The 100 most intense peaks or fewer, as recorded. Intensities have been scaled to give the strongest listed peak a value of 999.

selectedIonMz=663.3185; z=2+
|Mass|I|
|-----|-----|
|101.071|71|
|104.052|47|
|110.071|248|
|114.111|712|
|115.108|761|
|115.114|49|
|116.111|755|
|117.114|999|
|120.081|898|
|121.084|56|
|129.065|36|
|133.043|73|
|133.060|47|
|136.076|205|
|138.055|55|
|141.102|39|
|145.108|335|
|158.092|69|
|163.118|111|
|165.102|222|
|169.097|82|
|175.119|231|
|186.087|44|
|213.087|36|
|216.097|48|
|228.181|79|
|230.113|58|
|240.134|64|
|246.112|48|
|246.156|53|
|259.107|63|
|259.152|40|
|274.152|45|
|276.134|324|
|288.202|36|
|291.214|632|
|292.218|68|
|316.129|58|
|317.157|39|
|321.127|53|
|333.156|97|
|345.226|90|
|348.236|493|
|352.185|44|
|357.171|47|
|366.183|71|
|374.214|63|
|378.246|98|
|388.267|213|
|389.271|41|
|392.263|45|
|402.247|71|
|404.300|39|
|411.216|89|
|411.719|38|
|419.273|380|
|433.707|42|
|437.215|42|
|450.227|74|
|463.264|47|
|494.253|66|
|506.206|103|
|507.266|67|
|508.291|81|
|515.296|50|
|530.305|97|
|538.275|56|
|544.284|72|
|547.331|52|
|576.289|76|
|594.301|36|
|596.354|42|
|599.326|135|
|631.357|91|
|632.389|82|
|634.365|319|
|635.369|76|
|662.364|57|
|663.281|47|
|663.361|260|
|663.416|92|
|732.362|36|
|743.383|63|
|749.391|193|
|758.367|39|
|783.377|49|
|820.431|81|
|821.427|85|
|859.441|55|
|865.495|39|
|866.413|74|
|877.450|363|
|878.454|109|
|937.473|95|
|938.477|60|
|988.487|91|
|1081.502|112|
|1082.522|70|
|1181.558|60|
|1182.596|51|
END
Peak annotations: 101.071 = Q immonium, 104.052 = M immonium, 114.111 = tag reporter, 115.108 = tag reporter, 115.114 = tag reporter, 116.111 = tag reporter, 117.114 = tag reporter, 120.081 = F immonium, 121.084 = F immonium 13C, 129.065 = internal-GA, 145.108 = whole tag, 158.092 = internal-QG-CO, 186.087 = internal-QG, 216.097 = internal-SQ, 276.134 = internal-FQ, 291.214 = y1, 292.218 = y1 13C, 321.127 = b2, 333.156 = internal-FQG, 348.236 = y2, 402.247 = y3-NH3, 419.273 = y3, 494.253 = y9-H2O²⁺, 506.206 = b4, 530.305 = y4-NH3, 547.331 = y4, 634.365 = y5, 635.369 = y5 13C, 732.362 = y6-NH3, 749.391 = y6, 820.431 = y7, 821.427 = y7 13C, 859.441 = y8-H2O, 877.450 = y8, 878.454 = y8 13C, 988.487 = y9-NH3
Potential peptides:
* (+42.01)-MFQGADSQAGK(+144.10): 99%
Mods: acetylation on the N-terminus and an iTRAQ 4-plex tag on K11
Molecular formula: C53[13C]3H88N15[15N]O19S
Calculated monoisotopic mass: 1324.6203 Da
Cleavages seen: 9 of 10
Protein match: Jupiter microtubule associated homolog 2 (Jpt2, Q6PGH2)
Organism: Mus musculus

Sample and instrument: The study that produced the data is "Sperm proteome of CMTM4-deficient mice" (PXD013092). The sample derives from Mus musculus. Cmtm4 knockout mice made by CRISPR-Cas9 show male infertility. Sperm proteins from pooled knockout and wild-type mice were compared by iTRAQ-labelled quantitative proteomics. Sample details: material: sperm; itraq mix: Cmtm4 knockout and wild type. Protein digestion was performed with trypsin. Mass spectrometer: Q Exactive.